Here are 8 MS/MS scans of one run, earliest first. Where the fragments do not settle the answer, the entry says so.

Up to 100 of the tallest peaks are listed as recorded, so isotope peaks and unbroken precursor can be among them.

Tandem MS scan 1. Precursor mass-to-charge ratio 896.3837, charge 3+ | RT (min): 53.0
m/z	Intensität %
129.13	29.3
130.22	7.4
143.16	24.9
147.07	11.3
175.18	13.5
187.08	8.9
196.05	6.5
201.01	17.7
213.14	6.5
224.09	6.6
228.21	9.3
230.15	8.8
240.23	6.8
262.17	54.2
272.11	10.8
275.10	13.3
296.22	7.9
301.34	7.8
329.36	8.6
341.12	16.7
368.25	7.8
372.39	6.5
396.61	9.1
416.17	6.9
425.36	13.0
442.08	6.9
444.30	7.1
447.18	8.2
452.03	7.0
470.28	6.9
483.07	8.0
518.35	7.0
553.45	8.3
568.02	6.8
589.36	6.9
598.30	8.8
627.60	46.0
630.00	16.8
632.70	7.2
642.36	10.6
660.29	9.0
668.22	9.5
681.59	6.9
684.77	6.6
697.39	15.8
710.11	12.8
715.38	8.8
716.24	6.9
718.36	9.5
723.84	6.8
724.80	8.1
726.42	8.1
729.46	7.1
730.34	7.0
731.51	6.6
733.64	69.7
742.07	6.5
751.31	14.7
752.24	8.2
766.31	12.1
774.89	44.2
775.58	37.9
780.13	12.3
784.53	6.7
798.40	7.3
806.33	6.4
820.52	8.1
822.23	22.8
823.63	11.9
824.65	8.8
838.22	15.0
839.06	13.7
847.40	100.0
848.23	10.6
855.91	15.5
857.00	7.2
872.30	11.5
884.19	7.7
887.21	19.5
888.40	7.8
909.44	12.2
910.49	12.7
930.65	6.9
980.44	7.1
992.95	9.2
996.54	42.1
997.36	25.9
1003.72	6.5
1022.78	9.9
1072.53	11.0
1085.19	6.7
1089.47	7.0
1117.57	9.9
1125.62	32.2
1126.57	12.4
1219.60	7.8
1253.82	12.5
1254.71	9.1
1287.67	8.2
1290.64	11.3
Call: AAEAGET[Phospho]GAATSATEGDNN[Deamidated]NNAAAGDKK (35%); AAEAGET[Phospho]GAATSATEGDNNNN[Deamidated]AAAGDKK (20%); AAEAGET[Phospho]GAATSATEGDNNN[Deamidated]NAAAGDKK (15%); AAEAGET[Phospho]GAATSATEGDN[Deamidated]NNNAAAGDKK (10%)
Taxon: Saccharomyces cerevisiae; Observed mass: 2686.129 Da
Fragment ions under the best match: 147.07 (y1), 275.10 (y2), 447.18 (y4), 224.09 (y4++), 518.35 (y5), 589.36 (y6), 660.29 (y7), 1117.57 (y11), 143.16 (b2), 272.11 (b3), 838.22 (b9), 909.44 (b10), 642.36 (y7-H2O), 710.11 (b7 or y14++)

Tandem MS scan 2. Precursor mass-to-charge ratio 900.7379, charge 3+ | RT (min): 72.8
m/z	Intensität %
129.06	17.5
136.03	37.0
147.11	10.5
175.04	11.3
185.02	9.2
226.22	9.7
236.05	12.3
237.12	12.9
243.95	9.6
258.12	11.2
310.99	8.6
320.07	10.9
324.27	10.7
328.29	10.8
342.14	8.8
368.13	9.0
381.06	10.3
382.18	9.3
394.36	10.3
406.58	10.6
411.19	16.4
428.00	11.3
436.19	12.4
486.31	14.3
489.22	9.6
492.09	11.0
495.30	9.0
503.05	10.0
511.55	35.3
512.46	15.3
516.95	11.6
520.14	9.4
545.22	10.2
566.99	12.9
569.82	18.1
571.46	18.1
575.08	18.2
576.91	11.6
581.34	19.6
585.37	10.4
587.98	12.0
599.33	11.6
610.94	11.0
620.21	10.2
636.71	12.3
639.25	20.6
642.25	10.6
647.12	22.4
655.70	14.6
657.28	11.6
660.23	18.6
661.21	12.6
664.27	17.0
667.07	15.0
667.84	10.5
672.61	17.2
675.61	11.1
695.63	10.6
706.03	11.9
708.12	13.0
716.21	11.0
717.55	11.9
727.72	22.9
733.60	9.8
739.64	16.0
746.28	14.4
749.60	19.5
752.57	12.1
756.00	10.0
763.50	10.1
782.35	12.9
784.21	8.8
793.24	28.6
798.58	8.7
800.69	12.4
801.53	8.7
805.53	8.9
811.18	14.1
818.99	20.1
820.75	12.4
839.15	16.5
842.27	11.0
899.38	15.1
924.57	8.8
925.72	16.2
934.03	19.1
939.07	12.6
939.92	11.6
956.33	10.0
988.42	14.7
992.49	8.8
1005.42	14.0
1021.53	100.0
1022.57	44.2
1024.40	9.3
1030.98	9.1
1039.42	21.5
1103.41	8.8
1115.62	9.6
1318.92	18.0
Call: HDASSSPSSS[Phospho]PSSSPSIPNNDAVHVR as its M+1 isotope (30%); HDASSS[Phospho]PSSSPSSSPSIPNNDAVHVR as its M+1 isotope (20%); HDAS[Phospho]SSPSSSPSSSPSIPNNDAVHVR as its M+1 isotope (10%); HDASS[Phospho]SPSSSPSSSPSIPNNDAVHVR as its M+1 isotope (10%); something unlisted (30%)
The site of the modification is ambiguous.
Observed mass: 2699.192 Da (M+1 peak)
Fragment ions under the best match: 175.04 (y1), 581.34 (y5), 924.57 (y8), 1021.53 (y9), 839.15 (y16++), 664.27 (b7-H2O), 642.25 (b14-H3PO4++), 411.19 (b4 or y3), 511.55 (y9++ or b11-H3PO4++), 1022.57 (y9 13C)

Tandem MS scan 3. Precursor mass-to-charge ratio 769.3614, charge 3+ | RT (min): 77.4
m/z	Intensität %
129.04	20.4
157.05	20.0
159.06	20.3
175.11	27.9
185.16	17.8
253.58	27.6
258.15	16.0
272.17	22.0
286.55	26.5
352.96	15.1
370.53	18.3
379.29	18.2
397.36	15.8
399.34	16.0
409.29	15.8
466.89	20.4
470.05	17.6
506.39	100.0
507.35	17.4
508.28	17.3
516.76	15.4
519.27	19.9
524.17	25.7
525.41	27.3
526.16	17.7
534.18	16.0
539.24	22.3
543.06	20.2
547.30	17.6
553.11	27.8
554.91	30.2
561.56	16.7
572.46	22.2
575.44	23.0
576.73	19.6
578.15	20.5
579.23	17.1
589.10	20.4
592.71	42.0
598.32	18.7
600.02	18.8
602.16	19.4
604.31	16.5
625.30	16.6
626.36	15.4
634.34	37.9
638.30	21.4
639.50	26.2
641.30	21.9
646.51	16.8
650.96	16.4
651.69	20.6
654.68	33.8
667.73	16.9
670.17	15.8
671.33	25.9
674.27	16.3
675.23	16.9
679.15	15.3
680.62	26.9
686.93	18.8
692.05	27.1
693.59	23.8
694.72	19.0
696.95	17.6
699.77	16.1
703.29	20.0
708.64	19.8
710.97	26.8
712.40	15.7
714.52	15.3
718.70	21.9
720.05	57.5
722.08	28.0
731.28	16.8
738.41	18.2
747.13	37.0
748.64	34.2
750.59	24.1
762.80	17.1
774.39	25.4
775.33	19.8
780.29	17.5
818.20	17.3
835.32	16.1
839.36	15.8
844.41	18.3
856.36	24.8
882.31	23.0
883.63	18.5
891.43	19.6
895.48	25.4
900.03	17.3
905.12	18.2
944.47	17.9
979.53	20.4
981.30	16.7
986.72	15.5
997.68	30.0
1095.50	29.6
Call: NNSRAVS[Phospho]TANDNSFLQPPHR as its M+1 isotope (15%); NNSRAVSTANDNS[Phospho]FLQPPHR as its M+1 isotope (15%); NNSRAVST[Phospho]ANDNSFLQPPHR as its M+1 isotope (10%); something unlisted (60%)
The site of the modification is ambiguous.
Observed mass: 2305.062 Da (M+1 peak)
Fragment ions under the best match: 175.11 (y1), 409.29 (y3), 506.39 (y4), 634.34 (y5), 747.13 (y6), 748.64 (y13++), 997.68 (b18++), 981.30 (b9 or y8), 1095.50 (y9 or b10), 507.35 (y4 13C)

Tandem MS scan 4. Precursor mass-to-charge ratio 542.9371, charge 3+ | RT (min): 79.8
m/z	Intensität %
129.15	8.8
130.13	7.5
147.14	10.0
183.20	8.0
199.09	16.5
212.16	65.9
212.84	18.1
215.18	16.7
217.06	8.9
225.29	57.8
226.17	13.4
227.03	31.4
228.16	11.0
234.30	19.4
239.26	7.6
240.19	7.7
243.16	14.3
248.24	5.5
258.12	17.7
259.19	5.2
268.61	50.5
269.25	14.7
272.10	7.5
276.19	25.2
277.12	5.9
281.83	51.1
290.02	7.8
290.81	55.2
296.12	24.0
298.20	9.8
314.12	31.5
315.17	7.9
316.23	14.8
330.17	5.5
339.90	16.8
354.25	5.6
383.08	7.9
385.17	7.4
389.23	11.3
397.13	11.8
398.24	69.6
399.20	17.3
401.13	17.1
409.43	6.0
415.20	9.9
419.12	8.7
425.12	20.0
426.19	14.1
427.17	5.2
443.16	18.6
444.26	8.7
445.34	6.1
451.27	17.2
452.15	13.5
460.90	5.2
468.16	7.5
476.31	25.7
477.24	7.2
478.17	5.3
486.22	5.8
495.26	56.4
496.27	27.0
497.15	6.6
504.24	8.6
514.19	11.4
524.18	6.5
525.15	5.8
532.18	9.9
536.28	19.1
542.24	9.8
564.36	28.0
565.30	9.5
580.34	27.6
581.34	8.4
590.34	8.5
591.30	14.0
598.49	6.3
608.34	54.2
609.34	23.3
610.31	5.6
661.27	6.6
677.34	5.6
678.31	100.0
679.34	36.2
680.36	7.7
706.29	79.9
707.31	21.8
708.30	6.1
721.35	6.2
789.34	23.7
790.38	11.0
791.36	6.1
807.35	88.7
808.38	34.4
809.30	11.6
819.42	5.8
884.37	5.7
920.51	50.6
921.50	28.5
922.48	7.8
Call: RATS[Phospho]PLLESDSIEK as its M+1 isotope (60%); RAT[Phospho]SPLLESDSIEK as its M+1 isotope (40%)
The site of the modification is ambiguous.
Taxon: Saccharomyces cerevisiae; Observed mass: 1625.789 Da (M+1 peak)
Fragment ions under the best match: 147.14 (y1), 276.19 (y2), 389.23 (y3), 476.31 (y4), 591.30 (y5), 678.31 (y6), 339.90 (y6++), 807.35 (y7), 920.51 (y8), 460.90 (y8++), 706.29 (b6), 819.42 (b7), 398.24 (b4-H3PO4), 495.26 (b5-H3PO4), 248.24 (b5-H3PO4++), 608.34 (b6-H3PO4), 129.15 (a1 or y1-H2O), 399.20 (b4-H3PO4 13C), 477.24 (y4 13C), 609.34 (b6-H3PO4 13C), 679.34 (y6 13C), 707.31 (b6 13C), 808.38 (y7 13C), 921.50 (y8 13C)

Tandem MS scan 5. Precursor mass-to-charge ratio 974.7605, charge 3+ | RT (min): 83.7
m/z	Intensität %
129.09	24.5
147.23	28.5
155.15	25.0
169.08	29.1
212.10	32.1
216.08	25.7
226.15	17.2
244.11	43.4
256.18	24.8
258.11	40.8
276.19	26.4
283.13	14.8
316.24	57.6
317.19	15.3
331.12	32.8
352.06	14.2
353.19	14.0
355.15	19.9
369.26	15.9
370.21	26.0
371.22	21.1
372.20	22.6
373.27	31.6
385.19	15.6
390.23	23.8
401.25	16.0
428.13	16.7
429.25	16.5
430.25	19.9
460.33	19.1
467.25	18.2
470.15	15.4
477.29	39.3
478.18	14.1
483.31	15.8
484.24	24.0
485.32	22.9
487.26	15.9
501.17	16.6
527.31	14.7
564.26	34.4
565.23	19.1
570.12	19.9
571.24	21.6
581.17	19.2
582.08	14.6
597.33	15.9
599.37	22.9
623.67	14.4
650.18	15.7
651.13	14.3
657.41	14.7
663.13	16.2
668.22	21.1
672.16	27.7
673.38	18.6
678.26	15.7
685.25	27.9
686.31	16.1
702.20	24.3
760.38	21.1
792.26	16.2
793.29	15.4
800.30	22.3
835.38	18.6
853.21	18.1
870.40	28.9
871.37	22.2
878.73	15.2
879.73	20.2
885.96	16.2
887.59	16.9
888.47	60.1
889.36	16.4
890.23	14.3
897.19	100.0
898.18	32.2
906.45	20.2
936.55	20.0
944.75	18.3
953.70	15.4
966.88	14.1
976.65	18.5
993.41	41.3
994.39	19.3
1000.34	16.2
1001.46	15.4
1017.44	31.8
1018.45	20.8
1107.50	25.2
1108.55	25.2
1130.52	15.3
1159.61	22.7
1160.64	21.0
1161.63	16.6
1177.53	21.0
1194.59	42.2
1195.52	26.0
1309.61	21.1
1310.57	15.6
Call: SQDQENPAFLPGTNNN[Deamidated]SNSNNNSSNEK (45%); SQDQENPAFLPGTNNNSN[Deamidated]SNNNSSNEK (20%); SQDQENPAFLPGTN[Deamidated]NNSNSNNNSSNEK (10%); SQDQENPAFLPGTNN[Deamidated]NSNSNNNSSNEK (5%); something unlisted (20%)
Taxon: Saccharomyces cerevisiae; Observed mass: 2921.260 Da
Fragment ions under the best match: 147.23 (y1), 276.19 (y2), 390.23 (y3), 477.29 (y4), 564.26 (y5), 678.26 (y6), 792.26 (y7), 906.45 (y8), 993.41 (y9), 1107.50 (y10), 1194.59 (y11), 1309.61 (y12), 897.19 (y17++), 953.70 (y18++), 216.08 (b2), 331.12 (b3), 702.20 (b6), 870.40 (b8), 1017.44 (b9), 1130.52 (b10), 129.09 (y1-H2O), 372.20 (y3-H2O), 1177.53 (y11-NH3), 571.24 (b5-NH3), 685.25 (b6-NH3), 478.18 (y4 13C), 686.31 (b6-NH3 13C), 994.39 (y9 13C), 1018.45 (b9 13C), 1195.52 (y11 13C), 1310.57 (y12 13C)

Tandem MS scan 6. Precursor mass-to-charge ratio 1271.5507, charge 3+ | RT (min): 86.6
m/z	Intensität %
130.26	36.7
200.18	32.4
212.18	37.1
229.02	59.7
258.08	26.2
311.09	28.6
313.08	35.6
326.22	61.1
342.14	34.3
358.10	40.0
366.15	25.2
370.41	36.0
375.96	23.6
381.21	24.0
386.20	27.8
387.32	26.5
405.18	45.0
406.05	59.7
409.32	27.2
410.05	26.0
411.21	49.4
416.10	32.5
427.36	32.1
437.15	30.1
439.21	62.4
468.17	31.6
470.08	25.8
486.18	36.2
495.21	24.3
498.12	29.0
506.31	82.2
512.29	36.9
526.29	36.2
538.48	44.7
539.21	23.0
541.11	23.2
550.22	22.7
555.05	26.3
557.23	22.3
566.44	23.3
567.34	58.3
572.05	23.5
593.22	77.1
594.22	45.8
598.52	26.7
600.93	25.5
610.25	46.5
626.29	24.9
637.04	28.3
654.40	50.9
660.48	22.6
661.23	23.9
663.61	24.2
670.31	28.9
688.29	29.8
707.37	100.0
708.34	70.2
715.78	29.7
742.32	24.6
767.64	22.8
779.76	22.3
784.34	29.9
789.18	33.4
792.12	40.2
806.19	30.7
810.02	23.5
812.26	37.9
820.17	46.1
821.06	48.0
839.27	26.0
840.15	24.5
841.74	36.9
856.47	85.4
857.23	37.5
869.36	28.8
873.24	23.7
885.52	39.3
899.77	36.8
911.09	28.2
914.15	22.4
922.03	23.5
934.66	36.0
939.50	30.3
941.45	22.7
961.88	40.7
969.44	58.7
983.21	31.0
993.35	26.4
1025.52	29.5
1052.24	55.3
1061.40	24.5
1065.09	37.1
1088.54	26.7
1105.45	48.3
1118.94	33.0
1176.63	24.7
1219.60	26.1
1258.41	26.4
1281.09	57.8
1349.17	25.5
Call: NNENESNAIT[Phospho]PNNIQQDNSVSNDNGNNINSTSNGK as its M+1 isotope (45%); NNENESNAITPNNIQQDNSVS[Phospho]NDNGNNINSTSNGK as its M+1 isotope (25%); NNENESNAITPNNIQQDNS[Phospho]VSNDNGNNINSTSNGK as its M+1 isotope (20%)
The site of the modification is ambiguous.
Taxon: Saccharomyces cerevisiae; Observed mass: 3811.630 Da (M+1 peak)
Fragment ions under the best match: 405.18 (y4), 506.31 (y5), 593.22 (y6), 707.37 (y7), 1105.45 (y11), 1219.60 (y12), 610.25 (y12++), 229.02 (b2), 358.10 (b3), 688.29 (b6), 873.24 (b8), 784.34 (b7-H2O)

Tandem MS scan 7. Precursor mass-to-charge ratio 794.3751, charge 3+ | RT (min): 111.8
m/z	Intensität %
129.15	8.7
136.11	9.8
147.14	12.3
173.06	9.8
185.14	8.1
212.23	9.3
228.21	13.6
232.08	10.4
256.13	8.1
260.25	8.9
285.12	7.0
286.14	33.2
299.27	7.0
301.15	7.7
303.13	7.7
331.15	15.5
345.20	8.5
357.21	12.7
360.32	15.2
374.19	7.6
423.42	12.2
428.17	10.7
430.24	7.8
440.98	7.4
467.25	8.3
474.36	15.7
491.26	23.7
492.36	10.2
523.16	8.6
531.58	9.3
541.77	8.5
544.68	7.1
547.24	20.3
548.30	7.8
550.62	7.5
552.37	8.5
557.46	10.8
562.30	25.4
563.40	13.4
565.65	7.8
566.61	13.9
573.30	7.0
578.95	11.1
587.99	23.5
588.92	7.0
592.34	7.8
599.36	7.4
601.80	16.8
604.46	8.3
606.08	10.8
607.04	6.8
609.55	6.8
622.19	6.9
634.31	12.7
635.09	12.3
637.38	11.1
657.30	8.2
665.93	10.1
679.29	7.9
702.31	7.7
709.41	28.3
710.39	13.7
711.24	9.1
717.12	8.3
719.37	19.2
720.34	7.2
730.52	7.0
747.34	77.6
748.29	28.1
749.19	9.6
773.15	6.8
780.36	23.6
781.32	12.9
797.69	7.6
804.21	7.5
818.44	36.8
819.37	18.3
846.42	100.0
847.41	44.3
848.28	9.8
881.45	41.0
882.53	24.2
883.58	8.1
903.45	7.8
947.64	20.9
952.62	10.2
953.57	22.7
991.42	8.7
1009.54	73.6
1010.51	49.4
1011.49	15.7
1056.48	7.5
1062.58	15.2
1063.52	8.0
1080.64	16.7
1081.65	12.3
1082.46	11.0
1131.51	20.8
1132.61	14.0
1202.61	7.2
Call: TRSSDSLVTDS[Phospho]AAGATAFAC[Carbamidomethyl]ALK as its M+1 isotope (95%)
Taxon: Saccharomyces cerevisiae; Observed mass: 2380.103 Da (M+1 peak)
Fragment ions: 147.14 (y1), 260.25 (y2), 331.15 (y3), 491.26 (y4), 562.30 (y5), 709.41 (y6), 780.36 (y7), 881.45 (y8), 952.62 (y9), 1009.54 (y10), 1080.64 (y11), 345.20 (b3), 173.06 (b3++), 547.24 (b5), 634.31 (b6), 747.34 (b7), 374.19 (b7++), 846.42 (b8), 474.36 (b9++), 1202.61 (b12-H3PO4), 601.80 (b12-H3PO4++), 637.38 (b13-H3PO4++), 665.93 (b14-H3PO4++), 818.44 (a8), 492.36 (y4 13C), 548.30 (b5 13C), 710.39 (y6 13C), 748.29 (b7 13C), 781.32 (y7 13C), 847.41 (b8 13C), 882.53 (y8 13C), 1010.51 (y10 13C), 1081.65 (y11 13C)

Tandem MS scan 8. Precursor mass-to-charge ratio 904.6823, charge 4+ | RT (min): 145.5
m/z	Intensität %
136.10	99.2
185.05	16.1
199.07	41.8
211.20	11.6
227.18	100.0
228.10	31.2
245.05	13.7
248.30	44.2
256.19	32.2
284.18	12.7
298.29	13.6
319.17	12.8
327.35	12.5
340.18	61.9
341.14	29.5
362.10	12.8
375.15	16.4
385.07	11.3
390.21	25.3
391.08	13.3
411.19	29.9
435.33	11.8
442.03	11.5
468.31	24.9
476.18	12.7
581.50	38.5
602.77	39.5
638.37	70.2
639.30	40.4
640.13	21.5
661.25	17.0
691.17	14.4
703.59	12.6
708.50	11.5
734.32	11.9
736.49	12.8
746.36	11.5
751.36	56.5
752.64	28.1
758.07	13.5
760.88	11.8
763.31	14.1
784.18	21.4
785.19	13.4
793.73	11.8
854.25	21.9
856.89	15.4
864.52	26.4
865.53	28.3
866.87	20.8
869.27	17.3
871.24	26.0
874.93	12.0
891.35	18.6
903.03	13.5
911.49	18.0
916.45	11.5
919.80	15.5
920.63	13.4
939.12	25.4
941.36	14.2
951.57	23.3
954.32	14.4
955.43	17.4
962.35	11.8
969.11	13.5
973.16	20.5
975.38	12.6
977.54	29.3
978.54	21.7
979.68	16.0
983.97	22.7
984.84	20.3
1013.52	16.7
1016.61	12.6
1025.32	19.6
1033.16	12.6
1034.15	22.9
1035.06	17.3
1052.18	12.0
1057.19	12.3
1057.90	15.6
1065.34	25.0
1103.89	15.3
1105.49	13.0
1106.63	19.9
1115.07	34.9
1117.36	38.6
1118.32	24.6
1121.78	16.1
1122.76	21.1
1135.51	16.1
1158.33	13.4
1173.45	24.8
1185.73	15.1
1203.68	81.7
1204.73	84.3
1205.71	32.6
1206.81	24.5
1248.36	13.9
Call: LNM[Oxidation]KDDDKT[Phospho]DTFC[Carbamidomethyl]GTPEYLAPELLLGLGYTK as its M+1 isotope (55%); LNM[Oxidation]KDDDKTDT[Phospho]FC[Carbamidomethyl]GTPEYLAPELLLGLGYTK as its M+1 isotope (30%); LNM[Oxidation]KDDDKTDTFC[Carbamidomethyl]GT[Phospho]PEYLAPELLLGLGYTK as its M+1 isotope (10%)
The site of the modification is ambiguous.
Taxon: Saccharomyces cerevisiae; Observed mass: 3614.700 Da (M+1 peak)
Fragment ions under the best match: 248.30 (y2), 411.19 (y3), 468.31 (y4), 581.50 (y5), 638.37 (y6), 751.36 (y7), 864.52 (y8), 977.54 (y9), 1106.63 (y10), 1203.68 (y11), 1121.78 (y20++), 375.15 (b3), 760.88 (b12++), 869.27 (b14++), 919.80 (b15++), 1033.16 (b17++), 983.97 (b17-H3PO4++), 136.10 (imm Y), 978.54 (y9 13C)

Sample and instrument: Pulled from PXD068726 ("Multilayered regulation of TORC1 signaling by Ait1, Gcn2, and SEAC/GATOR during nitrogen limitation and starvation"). The sample comes from Saccharomyces cerevisiae. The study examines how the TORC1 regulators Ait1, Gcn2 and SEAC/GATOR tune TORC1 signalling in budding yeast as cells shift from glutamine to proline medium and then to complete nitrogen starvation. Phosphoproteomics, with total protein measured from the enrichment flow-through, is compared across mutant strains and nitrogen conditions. Digestion enzyme: trypsin. Spectrometer: Orbitrap Fusion Lumos. Fragment tolerance: 0.5 m/z.